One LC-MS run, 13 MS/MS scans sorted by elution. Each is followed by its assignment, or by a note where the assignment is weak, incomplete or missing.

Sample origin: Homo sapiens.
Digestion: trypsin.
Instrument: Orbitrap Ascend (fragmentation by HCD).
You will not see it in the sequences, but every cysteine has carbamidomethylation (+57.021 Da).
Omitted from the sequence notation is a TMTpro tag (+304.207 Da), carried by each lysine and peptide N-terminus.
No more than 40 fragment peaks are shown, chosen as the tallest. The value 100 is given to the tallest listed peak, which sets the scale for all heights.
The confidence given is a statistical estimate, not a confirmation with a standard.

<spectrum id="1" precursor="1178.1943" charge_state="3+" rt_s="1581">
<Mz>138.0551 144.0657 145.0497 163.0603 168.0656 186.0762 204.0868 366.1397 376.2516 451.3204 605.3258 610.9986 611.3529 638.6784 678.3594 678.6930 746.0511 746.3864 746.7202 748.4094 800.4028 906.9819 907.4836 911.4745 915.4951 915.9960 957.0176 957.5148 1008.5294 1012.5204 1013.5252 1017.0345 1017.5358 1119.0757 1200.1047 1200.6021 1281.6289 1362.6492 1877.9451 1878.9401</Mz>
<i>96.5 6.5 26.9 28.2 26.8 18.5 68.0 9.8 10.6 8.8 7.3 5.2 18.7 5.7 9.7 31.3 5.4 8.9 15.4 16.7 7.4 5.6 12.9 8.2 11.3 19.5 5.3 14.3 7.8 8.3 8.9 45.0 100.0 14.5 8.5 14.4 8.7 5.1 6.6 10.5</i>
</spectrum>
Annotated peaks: {"y(1)": 451.32, "y(2)": 611.35, "y(3)": 748.41, "y(4)": 911.47, "y(5)": 1012.52, "b(1)": 376.25, "b(9)-NH3": 1362.65, "HexNAc fragment": 138.06, "HexNAc fragment": 144.07, "HexNAc-2H2O": 168.07, "HexNAc-H2O": 186.08, "HexNAc": 204.09, "HexHexNAc": 366.14, "Y1+++": 678.36, "Y2+++": 746.05, "Y0++": 915.50, "Y1++": 1017.03, "Y2+++ isotope": 746.39, "Y2+++ 2nd isotope": 746.72, "Y0++ isotope": 916.00, "y(5) isotope": 1013.53, "Y1++ isotope": 1017.54}
Assignment: ASQN[Glycan:HexNAc2Hex8]ITYHCK [90%]

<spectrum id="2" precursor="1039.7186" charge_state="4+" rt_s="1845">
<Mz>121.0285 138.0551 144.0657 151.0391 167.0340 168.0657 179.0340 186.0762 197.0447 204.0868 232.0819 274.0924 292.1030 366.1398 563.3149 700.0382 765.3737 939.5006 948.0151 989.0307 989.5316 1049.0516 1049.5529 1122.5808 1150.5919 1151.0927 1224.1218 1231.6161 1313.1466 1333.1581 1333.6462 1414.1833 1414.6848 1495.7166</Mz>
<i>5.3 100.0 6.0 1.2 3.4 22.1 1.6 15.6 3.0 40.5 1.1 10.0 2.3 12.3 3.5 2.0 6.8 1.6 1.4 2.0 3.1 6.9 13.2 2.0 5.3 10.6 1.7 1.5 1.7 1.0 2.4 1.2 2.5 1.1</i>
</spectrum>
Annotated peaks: no ion series assigned
Assignment: no reliable match

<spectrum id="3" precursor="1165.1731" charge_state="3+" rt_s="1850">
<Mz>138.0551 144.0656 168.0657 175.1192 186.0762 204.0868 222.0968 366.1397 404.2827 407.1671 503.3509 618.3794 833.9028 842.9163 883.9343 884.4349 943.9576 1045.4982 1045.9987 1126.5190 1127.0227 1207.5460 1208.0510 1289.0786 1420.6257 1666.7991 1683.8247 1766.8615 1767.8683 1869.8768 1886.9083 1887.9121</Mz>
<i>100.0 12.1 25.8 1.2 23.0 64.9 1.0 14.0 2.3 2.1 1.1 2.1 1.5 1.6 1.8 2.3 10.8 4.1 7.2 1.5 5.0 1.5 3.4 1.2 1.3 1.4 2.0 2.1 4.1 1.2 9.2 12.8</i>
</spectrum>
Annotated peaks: {"y(1)": 175.12, "b(1)": 404.28, "b(2)": 503.35, "b(3)": 618.38, "HexNAc fragment": 138.06, "HexNAc fragment": 144.07, "HexNAc-2H2O": 168.07, "HexNAc-H2O": 186.08, "HexNAc": 204.09, "HexHexNAc": 366.14, "Y1++": 943.96, "Y2++": 1045.50, "Y3++": 1126.52, "Y4++": 1207.55, "Y0": 1683.82, "Y1": 1886.91, "Y2++ isotope": 1046.00, "Y4++ isotope": 1208.05, "Y1 isotope": 1887.91}
Assignment: VVDDVSNQTSCR, glycosylated (about 1810 Da of glycan, composition uncertain) [90%]

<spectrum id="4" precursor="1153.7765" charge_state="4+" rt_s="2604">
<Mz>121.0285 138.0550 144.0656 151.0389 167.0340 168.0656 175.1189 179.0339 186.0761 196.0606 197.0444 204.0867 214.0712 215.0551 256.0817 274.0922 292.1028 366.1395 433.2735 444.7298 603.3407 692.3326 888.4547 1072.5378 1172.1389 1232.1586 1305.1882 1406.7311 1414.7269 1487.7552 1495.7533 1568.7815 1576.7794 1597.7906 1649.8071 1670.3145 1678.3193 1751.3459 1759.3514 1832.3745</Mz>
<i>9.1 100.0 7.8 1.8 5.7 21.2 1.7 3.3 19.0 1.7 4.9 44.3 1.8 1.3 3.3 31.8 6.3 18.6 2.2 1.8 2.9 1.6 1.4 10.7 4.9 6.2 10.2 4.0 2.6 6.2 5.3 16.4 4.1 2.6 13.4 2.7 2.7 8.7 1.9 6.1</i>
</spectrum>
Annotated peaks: {"y(1)": 175.12, "y(7)": 692.33, "y(9)": 888.45, "y(9)++": 444.73, "y(11)": 1072.54, "HexNAc fragment": 138.06, "HexNAc fragment": 144.07, "HexNAc-2H2O": 168.07, "HexNAc-H2O": 186.08, "HexNAc": 204.09, "NeuAc-H2O": 274.09, "NeuAc": 292.10, "HexHexNAc": 366.14, "Y1++": 1232.16, "Y1+Fuc++": 1305.19, "Y2+Fuc++": 1406.73, "Y3++": 1414.73, "Y4++": 1495.75, "Y5++": 1576.78}
Assignment: RAN[Glycan:HexNAc4Hex5Fuc1NeuAc2]TSALAVPSPVSNSASAR at M+1 [90%]

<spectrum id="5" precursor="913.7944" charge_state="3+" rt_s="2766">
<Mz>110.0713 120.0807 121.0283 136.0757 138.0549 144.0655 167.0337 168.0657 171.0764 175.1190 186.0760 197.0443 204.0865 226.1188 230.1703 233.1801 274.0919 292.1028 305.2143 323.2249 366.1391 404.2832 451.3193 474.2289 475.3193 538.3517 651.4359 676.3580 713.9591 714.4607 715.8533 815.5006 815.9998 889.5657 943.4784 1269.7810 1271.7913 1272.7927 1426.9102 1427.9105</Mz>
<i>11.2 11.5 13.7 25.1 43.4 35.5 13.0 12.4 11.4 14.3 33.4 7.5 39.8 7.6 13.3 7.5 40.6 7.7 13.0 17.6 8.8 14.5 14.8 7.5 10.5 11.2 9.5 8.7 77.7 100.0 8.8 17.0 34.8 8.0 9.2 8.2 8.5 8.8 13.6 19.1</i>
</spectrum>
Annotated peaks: {"y(1)": 451.32, "y(2)": 538.35, "y(3)": 651.44, "b(1)": 404.28, "b(2)": 475.32, "b(6)": 889.57, "HexNAc fragment": 138.05, "HexNAc fragment": 144.07, "HexNAc-2H2O": 168.07, "HexNAc-H2O": 186.08, "HexNAc": 204.09, "NeuAc-H2O": 274.09, "NeuAc": 292.10, "HexHexNAc": 366.14, "Y0++": 713.96, "Y1++": 815.50, "Y0": 1426.91, "intact tag": 305.21, "Y0++ isotope": 714.46, "Y0 isotope": 1427.91}
Assignment: VATTVISK with O-linked sugar of composition HexNAc2Hex2NeuAc2 (+1312.455 Da) (unlocalised) [90%]

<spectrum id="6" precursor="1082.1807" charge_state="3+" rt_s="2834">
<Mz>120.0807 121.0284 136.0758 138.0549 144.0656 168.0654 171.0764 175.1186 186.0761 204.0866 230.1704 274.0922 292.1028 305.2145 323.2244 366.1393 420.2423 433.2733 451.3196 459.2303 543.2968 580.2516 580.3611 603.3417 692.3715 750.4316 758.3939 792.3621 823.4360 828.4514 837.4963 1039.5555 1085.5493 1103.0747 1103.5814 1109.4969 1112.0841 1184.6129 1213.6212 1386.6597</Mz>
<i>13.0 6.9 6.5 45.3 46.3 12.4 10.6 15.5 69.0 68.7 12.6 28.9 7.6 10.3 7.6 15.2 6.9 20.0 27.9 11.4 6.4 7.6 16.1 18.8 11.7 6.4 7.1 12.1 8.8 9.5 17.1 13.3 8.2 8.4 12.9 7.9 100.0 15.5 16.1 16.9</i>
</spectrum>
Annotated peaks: {"y(1)": 451.32, "y(2)": 580.36, "y(5)": 837.50, "y(7)": 1039.56, "b(1)": 433.27, "b(7)": 1085.55, "b(8)": 1184.61, "b(10)": 1386.66, "HexNAc fragment": 138.05, "HexNAc fragment": 144.07, "HexNAc-2H2O": 168.07, "HexNAc-H2O": 186.08, "HexNAc": 204.09, "NeuAc-H2O": 274.09, "NeuAc": 292.10, "HexHexNAc": 366.14, "Y0++": 1112.08, "Y1++": 1213.62, "immonium F": 120.08, "intact tag": 305.21}
Assignment: QESSTTFVSDGSLEK with O-linked sugar of composition HexNAc2Hex2NeuAc1 (+1021.360 Da); the site is not settled [90%]

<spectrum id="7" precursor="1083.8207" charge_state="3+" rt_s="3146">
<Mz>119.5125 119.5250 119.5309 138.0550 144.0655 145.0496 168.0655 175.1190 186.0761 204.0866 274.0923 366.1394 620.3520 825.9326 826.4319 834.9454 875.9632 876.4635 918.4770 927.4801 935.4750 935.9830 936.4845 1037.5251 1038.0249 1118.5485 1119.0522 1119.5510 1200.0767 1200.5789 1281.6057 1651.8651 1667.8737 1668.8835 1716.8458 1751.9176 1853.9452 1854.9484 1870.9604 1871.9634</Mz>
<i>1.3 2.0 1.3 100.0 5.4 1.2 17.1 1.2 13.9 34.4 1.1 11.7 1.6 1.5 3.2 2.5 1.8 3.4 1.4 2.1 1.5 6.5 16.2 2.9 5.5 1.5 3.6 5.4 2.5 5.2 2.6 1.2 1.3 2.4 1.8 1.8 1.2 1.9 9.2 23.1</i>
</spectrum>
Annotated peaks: {"y(1)": 175.12, "y(5)": 620.35, "y(7)": 935.48, "y(9)-NH3": 1118.55, "HexNAc fragment": 138.06, "HexNAc fragment": 144.07, "HexNAc-2H2O": 168.07, "HexNAc-H2O": 186.08, "HexNAc": 204.09, "HexHexNAc": 366.14, "Y1++": 935.98, "Y2++": 1037.53, "Y0": 1667.87, "Y1": 1870.96, "Y2++ isotope": 1038.02, "Y0 isotope": 1668.88}
Assignment: N[Glycan:HexNAc3Hex6]NTVWEFANIR [90%]

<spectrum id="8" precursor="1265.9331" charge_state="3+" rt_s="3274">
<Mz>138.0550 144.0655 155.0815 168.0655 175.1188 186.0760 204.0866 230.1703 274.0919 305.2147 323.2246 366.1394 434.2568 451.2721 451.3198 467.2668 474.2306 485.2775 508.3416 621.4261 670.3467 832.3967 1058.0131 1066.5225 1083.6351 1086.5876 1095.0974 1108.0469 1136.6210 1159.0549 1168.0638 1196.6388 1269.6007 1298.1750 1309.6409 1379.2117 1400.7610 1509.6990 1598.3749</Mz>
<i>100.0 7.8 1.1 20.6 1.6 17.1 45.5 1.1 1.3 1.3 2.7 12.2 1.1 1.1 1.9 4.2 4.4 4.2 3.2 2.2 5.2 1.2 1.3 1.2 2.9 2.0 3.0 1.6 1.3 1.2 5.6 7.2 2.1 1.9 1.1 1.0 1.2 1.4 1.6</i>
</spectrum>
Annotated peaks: {"y(1)": 451.32, "y(2)": 508.34, "y(3)": 621.43, "y(7)": 1083.64, "y(10)": 1400.76, "b(1)": 434.26, "HexNAc fragment": 138.06, "HexNAc fragment": 144.07, "HexNAc-2H2O": 168.07, "HexNAc-H2O": 186.08, "HexNAc": 204.09, "HexHexNAc": 366.14, "Y0++": 1095.10, "Y1++": 1196.64, "Y2++": 1298.18, "Y3++": 1379.21, "intact tag": 305.21}
Assignment: EAGNITTDGYEILGK plus an N-glycan near 1607 Da; its composition is open [90%]

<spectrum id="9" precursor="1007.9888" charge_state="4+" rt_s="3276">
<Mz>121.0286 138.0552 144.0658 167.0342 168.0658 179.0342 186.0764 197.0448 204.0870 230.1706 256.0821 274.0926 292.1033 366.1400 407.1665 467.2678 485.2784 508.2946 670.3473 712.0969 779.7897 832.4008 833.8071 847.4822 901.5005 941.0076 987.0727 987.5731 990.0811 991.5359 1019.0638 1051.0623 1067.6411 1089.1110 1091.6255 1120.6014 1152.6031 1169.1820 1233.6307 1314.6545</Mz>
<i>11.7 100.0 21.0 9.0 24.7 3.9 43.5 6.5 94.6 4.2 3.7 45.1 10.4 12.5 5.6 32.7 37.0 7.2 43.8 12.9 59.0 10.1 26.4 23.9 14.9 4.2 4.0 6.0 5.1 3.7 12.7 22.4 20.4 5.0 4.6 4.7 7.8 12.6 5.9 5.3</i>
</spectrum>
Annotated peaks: no ion series assigned
Assignment: unknown

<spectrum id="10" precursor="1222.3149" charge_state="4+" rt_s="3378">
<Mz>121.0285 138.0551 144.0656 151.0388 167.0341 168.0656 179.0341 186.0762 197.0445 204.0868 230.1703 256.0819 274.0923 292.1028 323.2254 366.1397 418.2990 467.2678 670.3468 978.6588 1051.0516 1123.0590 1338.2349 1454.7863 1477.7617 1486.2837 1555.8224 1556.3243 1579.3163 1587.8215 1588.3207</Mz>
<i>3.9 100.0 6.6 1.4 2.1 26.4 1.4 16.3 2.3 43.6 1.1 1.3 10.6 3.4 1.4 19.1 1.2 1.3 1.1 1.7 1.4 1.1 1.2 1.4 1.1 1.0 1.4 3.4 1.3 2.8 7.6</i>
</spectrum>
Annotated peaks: no ion series assigned
Assignment: unknown

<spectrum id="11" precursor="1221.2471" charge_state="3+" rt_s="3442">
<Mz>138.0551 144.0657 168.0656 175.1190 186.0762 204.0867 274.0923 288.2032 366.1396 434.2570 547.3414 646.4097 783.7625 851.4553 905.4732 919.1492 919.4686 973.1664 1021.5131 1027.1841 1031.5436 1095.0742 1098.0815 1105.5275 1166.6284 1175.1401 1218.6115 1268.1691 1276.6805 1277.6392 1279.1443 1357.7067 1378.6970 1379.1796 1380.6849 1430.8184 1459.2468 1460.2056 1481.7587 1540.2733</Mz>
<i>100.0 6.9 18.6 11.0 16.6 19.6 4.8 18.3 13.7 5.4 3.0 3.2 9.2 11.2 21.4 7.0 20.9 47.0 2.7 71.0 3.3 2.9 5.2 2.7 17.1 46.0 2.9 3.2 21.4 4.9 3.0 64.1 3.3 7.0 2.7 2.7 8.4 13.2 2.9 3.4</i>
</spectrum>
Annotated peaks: {"y(1)": 175.12, "y(2)": 288.20, "y(8)": 919.47, "y(10)": 1105.53, "y(11)": 1218.61, "b(1)": 434.26, "b(2)": 547.34, "b(3)": 646.41, "b(10)": 1430.82, "b(16)++": 1031.54, "HexNAc fragment": 138.06, "HexNAc fragment": 144.07, "HexNAc-2H2O": 168.07, "HexNAc-H2O": 186.08, "HexNAc": 204.09, "NeuAc-H2O": 274.09, "HexHexNAc": 366.14, "Y0+++": 783.76, "Y1+++": 851.46, "Y0++": 1175.14, "Y1++": 1276.68}
Assignment: EIVIS[Glycan:O-HexNAc2Hex2NeuAc2]ERLGEPNYGAEIR [90%]

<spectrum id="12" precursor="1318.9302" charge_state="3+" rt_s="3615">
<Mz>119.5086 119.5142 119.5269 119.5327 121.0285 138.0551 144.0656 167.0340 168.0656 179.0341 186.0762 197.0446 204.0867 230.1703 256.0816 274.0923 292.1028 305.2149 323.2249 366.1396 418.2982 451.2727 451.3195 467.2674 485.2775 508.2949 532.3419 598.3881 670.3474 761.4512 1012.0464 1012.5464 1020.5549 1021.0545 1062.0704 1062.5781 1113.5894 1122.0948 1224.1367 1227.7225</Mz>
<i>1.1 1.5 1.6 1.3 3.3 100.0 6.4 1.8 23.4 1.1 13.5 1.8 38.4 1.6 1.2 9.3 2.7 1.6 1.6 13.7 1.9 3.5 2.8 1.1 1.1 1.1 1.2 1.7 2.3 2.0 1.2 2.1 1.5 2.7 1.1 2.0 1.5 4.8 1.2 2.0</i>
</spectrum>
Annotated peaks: {"y(1)": 451.32, "y(2)": 598.39, "y(3)": 761.45, "b(1)": 418.30, "b(2)": 532.34, "HexNAc fragment": 138.06, "HexNAc fragment": 144.07, "HexNAc-2H2O": 168.07, "HexNAc-H2O": 186.08, "HexNAc": 204.09, "NeuAc-H2O": 274.09, "NeuAc": 292.10, "HexHexNAc": 366.14, "Y0++": 1020.55, "Y1++": 1122.09, "intact tag": 305.21, "Y0++ isotope": 1021.05}
Assignment: LNAENN[Glycan:HexNAc4Hex5NeuAc1]ATFYFK at M+1 [90%]

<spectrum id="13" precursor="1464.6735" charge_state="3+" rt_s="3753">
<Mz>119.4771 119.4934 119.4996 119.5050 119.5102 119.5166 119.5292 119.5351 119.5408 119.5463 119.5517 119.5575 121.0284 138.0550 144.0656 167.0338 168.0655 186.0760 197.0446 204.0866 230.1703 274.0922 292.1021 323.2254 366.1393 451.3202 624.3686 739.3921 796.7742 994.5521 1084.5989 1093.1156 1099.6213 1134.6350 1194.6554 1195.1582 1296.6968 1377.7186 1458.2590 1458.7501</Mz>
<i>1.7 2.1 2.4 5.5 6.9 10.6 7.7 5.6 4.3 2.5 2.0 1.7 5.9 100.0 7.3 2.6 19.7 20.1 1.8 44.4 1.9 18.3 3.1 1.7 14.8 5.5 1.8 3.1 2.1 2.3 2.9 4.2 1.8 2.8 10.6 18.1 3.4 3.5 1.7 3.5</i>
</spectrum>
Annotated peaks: {"y(1)": 451.32, "b(3)": 624.37, "b(4)": 739.39, "b(7)": 994.55, "HexNAc fragment": 138.06, "HexNAc fragment": 144.07, "HexNAc-2H2O": 168.07, "HexNAc-H2O": 186.08, "HexNAc": 204.09, "NeuAc-H2O": 274.09, "NeuAc": 292.10, "HexHexNAc": 366.14, "Y1+++": 796.77, "Y0++": 1093.12, "Y1++": 1194.66, "Y4++": 1458.26, "Y1++ isotope": 1195.16, "Y4++ isotope": 1458.75}
Assignment: TFADLAAHN[Glycan:HexNAc4Hex5NeuAc2]QTFLK at M+2 [90%]